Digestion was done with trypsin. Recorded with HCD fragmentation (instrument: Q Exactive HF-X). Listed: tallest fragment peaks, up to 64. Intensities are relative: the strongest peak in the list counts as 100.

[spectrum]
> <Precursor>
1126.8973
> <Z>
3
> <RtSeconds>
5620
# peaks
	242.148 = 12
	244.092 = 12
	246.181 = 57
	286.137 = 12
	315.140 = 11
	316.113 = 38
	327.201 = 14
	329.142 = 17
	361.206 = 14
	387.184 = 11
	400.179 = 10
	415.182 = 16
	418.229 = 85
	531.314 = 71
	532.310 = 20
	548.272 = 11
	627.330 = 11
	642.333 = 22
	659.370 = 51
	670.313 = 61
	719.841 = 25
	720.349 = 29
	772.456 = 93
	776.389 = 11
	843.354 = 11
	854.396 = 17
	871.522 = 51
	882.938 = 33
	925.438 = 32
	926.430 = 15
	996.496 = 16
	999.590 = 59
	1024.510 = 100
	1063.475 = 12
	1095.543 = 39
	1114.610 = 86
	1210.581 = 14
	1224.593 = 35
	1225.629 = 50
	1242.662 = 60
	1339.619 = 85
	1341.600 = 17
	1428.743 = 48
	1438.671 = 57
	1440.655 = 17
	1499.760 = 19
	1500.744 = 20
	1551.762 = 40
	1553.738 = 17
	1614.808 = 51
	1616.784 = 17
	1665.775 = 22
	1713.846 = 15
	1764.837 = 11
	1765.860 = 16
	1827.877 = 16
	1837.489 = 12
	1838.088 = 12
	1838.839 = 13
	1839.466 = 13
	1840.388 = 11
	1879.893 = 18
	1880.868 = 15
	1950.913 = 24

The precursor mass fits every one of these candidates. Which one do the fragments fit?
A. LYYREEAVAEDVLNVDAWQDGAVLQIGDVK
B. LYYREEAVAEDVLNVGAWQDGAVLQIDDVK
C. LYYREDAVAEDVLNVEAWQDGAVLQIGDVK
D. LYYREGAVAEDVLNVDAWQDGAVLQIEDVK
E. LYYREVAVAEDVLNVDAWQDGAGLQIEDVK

A - LYYREEAVAEDVLNVDAWQDGAVLQIGDVK.

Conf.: 99%
Fragment annotation:
246.181 → y2
361.206 → y3
418.229 → y4
531.314 → y5
659.370 → y6
772.456 → y7
871.522 → y8
999.590 → y10
1114.610 → y11
1242.662 → y12
1428.743 → y13
1499.760 → y14
1614.808 → y15
854.396 → b6
925.438 → b7
1024.510 → b8
1095.543 → b9
548.272 → b9++
1224.593 → b10
1339.619 → b11
670.313 → b11++
1438.671 → b12
719.841 → b12++
1551.762 → b13
776.389 → b13++
882.938 → b15++
1879.893 → b16
1950.913 → b17
1616.784 → b29++
642.333 → y6-NH3
1225.629 → y12-NH3
1500.744 → b27-H2O++
242.148 → internal LQ
244.092 → internal QD
286.137 → internal VDA
316.113 → internal AED
327.201 → internal VLN
329.142 → internal NVD
400.179 → internal NVDA
415.182 → internal VAED
720.349 → b12++ isotope